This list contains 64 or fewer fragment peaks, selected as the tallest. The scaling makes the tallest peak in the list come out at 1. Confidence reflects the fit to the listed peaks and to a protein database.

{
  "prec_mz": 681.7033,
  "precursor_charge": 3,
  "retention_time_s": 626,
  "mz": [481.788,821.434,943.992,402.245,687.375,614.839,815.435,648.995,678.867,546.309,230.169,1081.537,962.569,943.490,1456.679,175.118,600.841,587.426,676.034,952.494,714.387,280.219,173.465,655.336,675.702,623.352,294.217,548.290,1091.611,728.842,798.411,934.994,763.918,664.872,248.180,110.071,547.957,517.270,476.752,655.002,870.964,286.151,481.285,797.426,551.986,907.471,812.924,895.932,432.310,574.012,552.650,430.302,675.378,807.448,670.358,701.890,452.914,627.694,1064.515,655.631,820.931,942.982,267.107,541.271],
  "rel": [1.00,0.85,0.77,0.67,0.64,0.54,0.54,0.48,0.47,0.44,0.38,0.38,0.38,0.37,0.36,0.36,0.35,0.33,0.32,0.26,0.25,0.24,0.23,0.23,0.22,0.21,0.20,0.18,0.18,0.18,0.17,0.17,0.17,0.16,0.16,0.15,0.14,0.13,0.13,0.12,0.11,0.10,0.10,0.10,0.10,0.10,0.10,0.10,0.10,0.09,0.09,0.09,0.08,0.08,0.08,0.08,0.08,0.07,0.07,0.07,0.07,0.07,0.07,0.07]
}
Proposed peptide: [TMT6plex]-K[TMT6plex]PYDEHQAVDVQR
Reliability: 0.99
Mods: a TMT 6/10/11-plex tag on the N-terminus and a TMT 6/10/11-plex tag on K1
Error: -3.4 ppm
Share of listed intensity explained: 67%
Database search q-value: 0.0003
Protein: HMG box domain-containing protein (CTHT_0009550, G0S0C7)
Position in protein: 282-294
Protein's organism: Chaetomium thermophilum
Residues whose order the peaks leave open: P2-D4
Assignments: 110.07 = imm(H), 175.12 = y(1), 230.17 = intact tag, 267.11 = int EH, 286.15 = y(2)-NH3, 294.22 = b(1)²⁺, 402.25 = y(3), 476.75 = y(8)²⁺, 481.79 = b(4)²⁺, 517.27 = y(4), 541.27 = y(9)²⁺, 546.31 = b(5)²⁺, 587.43 = b(1), 614.84 = b(6)²⁺, 675.70 = prec-H2O³⁺, 676.03 = prec-NH3³⁺, 678.87 = b(7)²⁺, 687.38 = y(6), 714.39 = b(8)²⁺, 728.84 = y(12)²⁺, 763.92 = b(9)²⁺, 797.43 = y(7)-H2O, 798.41 = y(7)-NH3, 812.92 = b(10)-NH3²⁺, 815.44 = y(7), 821.43 = b(10)²⁺, 870.96 = b(11)²⁺, 934.99 = b(12)²⁺, 952.49 = y(8), 962.57 = b(4), 1064.52 = y(9)-NH3, 1081.54 = y(9), 1091.61 = b(5), 1456.68 = y(12)

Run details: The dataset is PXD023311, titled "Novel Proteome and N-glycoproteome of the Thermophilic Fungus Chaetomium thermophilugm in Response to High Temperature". Taxonomy: Thermochaetoides thermophila. Sample details: strain: CGMCC 3.17990; material: mycelium; medium: CCM medium; time: 3 days growth; temperature: 30, 50 and 55 °C mixed in one TMT set; fraction: 6. Cleavage enzyme: trypsin. Spectra from Q Exactive Plus, fragmentation method HCD.